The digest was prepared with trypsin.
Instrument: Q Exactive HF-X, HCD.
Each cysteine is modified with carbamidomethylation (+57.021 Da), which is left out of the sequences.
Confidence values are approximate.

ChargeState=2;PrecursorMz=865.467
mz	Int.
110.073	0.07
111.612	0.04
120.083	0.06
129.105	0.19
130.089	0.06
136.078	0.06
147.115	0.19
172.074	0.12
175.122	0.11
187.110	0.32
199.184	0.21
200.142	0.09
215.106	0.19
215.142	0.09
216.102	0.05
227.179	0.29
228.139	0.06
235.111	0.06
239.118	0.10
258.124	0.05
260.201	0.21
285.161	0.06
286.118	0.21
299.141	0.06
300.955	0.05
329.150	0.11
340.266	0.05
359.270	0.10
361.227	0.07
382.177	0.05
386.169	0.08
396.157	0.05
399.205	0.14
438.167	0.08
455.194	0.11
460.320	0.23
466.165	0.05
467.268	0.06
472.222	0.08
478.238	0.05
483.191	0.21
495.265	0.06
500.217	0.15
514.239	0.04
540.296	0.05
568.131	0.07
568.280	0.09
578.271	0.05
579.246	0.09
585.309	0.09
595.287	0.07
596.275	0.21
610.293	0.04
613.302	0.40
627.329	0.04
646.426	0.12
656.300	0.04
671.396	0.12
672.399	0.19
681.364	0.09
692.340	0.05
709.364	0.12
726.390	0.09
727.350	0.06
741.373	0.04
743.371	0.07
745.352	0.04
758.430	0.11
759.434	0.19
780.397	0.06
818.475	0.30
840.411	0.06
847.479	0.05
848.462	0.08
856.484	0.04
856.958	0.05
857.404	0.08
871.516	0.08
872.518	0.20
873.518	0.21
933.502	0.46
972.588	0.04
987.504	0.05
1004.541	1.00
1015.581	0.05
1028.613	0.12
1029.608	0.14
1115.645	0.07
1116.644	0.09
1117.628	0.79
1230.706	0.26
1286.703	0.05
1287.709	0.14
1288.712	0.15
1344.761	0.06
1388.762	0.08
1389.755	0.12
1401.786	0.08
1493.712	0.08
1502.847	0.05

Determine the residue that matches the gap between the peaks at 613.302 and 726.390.
Observed 113.088, residue mass 113.084, matched to leucine or isoleucine (L/I).

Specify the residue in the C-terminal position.
Lysine, written K.

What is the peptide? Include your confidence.
DVNGNLLADGDSVTVIK
How sure: secure
Other contenders: n/a

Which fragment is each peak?
y1-H2O at 129.105 | y1-NH3 at 130.089 | y1 at 147.115 | NG internal at 172.074 | a2 at 187.110 | LL-CO internal at 199.184 | NL-CO internal at 200.142 | b2 at 215.106 | LL internal at 227.179 | NL internal at 228.139 | y2 at 260.201 | GNL internal at 285.161 | NGN internal at 286.118 | b3 at 329.150 | y3 at 359.270 | b4 at 386.169 | NGNL internal at 399.205 | y4 at 460.320 | a5 at 472.222 | b5-NH3 at 483.191 | b5 at 500.217 | a6 at 585.309 | b6-H2O at 595.287 | b6-NH3 at 596.275 | b6 at 613.302 | y6 at 646.426 | b7-NH3 at 709.364 | b7 at 726.390 | b8-NH3 at 780.397 | y8 at 818.475 | prec-NH3++ at 856.958 | y9 at 933.502 | y10 at 1004.541 | y11 at 1117.628 | y12 at 1230.706 | y13 at 1344.761 | y14 at 1401.786

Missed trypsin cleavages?
The peptide contains none.

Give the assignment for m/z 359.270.
Peak at m/z 359.270, assigned y3: the last 3 residues (VIK), charge 1+.